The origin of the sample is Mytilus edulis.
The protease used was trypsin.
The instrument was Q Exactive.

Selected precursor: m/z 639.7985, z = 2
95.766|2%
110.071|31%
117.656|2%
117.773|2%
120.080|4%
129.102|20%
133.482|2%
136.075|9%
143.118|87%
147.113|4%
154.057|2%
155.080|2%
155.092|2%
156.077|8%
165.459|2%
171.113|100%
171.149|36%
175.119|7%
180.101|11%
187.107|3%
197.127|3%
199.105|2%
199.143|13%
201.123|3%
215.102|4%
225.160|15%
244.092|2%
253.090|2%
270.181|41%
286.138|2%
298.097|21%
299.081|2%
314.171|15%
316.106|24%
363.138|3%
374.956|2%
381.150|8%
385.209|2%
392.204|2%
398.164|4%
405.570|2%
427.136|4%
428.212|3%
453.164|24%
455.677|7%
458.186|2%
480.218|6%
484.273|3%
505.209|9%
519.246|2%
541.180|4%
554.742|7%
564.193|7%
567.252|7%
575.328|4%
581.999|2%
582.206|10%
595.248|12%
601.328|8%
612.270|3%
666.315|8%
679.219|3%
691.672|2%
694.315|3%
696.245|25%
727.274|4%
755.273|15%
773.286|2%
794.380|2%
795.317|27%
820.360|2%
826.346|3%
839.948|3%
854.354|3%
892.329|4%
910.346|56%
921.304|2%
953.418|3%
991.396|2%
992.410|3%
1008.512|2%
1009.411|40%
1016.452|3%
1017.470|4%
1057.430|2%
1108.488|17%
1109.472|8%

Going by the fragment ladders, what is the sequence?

At charge 2+, a precursor m/z of 639.7985 gives a neutral mass of 1277.582 Da.

y series read C-terminus first; origin at water plus a proton (19.018):
y1 156.077: +137.059 = H
y2 316.106: +160.029 = C(+57.02)
y3 453.164: +137.058 = H
y4 582.206: +129.042 = E
y5 696.245: +114.039 = N
y6 795.317: +99.072 = V
y7 910.346: +115.029 = D
y8 1009.411: +99.065 = V
y9 1108.488: +99.077 = V
Mass difference, last y ion to MH+: 170.10 = a gap consistent with A + V, or G + L/I

The b ladder begins at 1.007 (a proton) and is read from the N-terminus:
b2 171.113: +170.106 = a gap consistent with A + V, or G + L/I
b3 270.181: +99.068 = V
b5 484.273: +214.092 = a gap consistent with D + V

From these steps alone: [170.106]VVDVNEHC[+57.0215]H.

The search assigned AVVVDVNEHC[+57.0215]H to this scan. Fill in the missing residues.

- AV: calculated 170.106, observed 170.106
Whole peptide: calculated 1277.582 Da, measured 1277.582.

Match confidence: 0.99
Marked peaks:
Imm-H 110.07
a2 143.12
y1 156.08
b2 171.11
VV-CO internal 171.15
VD-CO internal 187.11
VV internal 199.14
VD internal 215.10
NE internal 244.09
b3 270.18
y2-H2O 298.10
VVD internal 314.17
y2 316.11
NEH-H2O internal 363.14
NEH internal 381.15
y6²⁺ 398.16
EHC[+57.0215] internal 427.14
VDVN internal 428.21
y3 453.16
y7²⁺ 455.68
DVNE internal 458.19
VNEH internal 480.22
b5 484.27
y8²⁺ 505.21
NEHC[+57.0215] internal 541.18
y9²⁺ 554.74
y4-H2O 564.19
y4 582.21
y5-NH3 679.22
y5 696.25
y6 795.32
y7-H2O 892.33
y7 910.35
y8-H2O 991.40
y8 1009.41
y9 1108.49